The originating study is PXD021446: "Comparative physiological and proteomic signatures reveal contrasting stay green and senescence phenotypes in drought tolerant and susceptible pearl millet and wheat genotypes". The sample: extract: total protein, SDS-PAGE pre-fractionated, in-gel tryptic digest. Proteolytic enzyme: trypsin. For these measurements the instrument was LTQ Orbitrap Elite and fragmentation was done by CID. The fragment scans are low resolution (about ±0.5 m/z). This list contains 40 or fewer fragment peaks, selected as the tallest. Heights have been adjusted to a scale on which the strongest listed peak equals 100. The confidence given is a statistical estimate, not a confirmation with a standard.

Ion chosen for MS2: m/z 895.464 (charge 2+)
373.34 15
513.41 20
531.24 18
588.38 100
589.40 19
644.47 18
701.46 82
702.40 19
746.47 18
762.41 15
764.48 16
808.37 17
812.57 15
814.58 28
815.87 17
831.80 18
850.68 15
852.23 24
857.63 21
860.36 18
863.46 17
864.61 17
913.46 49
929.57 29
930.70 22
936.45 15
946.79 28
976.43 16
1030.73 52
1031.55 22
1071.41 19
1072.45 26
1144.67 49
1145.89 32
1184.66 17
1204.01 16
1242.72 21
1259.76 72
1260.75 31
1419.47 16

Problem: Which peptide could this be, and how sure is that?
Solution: {"ASSGDLDNTDIISQILK": 0.99}

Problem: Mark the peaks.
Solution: y3 373.34 | b6 531.24 | y5 588.38 | y5 13C 589.40 | y6 701.46 | y6 13C 702.40 | y7 814.58 | y8 929.57 | y8 13C 930.70 | b10 976.43 | y9 1030.73 | y9 13C 1031.55 | b11-H2O 1071.41 | b11-NH3 1072.45 | y10 1144.67 | y11-NH3 1242.72 | y11 1259.76 | y11 13C 1260.75

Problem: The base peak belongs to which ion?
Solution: The peak at m/z 588.38 belongs to y5, i.e. the last 5 residues (SQILK), charge 1+.

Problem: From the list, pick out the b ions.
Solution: b6 and b10.